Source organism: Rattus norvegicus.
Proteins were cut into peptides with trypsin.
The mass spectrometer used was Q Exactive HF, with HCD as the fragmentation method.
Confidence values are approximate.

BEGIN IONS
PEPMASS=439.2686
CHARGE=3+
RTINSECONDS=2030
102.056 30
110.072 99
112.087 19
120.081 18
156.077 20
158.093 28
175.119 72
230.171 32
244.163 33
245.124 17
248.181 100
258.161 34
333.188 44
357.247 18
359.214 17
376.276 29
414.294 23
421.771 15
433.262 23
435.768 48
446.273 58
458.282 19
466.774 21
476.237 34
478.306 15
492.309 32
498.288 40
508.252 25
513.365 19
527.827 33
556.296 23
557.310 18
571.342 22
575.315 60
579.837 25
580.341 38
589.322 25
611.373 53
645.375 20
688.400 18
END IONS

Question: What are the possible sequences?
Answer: (tmt)-RELLELASR
Confidence: almost certain, 99%

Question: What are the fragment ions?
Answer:
- 175.119: y1
- 333.188: y3
- 446.273: y4
- 575.315: y5
- 688.400: y6
- 258.161: b2^2
- 435.768: b5^2
- 492.309: b6^2
- 527.827: b7^2
- 571.342: b8^2
- 158.093: y1-NH3
- 245.124: y2-NH3
- 557.310: y5-H2O
- 498.288: b2-NH3
- 611.373: b3-NH3
- 433.262: precursor-H2O^3
- 102.056: Imm-E
- 112.087: Imm-R-NH3
- 230.171: intact tag

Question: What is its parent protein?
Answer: Vigilin (Hdlbp, Q9Z1A6), residues 495 to 503.

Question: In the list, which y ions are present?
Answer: y1, y3, y4, y5 and y6.

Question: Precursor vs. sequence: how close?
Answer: The deviation from the calculated m/z of 439.2680 is +1.3 ppm.